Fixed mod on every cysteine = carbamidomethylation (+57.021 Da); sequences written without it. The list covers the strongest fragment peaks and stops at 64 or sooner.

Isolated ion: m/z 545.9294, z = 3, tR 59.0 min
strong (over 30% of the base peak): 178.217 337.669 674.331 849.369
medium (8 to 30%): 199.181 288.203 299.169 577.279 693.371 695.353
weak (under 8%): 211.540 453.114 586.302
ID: K(+114.04)ACGNFGIPCELR
Confidence: fairly high
Share of listed intensity explained: 59% | Cleavages seen: 4 of 12 | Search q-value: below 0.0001 | Source protein: Bifunctional phosphoribosylaminoimidazole carboxylase/phosphoribosylaminoimidazole succinocarboxamide synthetase (PAICS, P22234) | Protein positions: 286-298 | Protein's organism: Homo sapiens | Neutral mass: 1634.766 Da | Order not shown by the fragments: K1-G7, C10-E11, L12-R13
Peak assignments:
- 288.203: y2
- 337.669: y5++
- 577.279: y4
- 674.331: y5
- 849.369: b7

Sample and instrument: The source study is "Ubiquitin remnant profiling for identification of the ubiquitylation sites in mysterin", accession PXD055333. organism=Homo sapiens. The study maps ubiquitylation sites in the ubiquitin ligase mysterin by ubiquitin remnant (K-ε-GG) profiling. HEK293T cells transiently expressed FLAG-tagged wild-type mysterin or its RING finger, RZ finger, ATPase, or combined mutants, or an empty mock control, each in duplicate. Proteins were subjected to digestion with trypsin. Mass spectrometer: Orbitrap Fusion Lumos. Fragmentation method: HCD.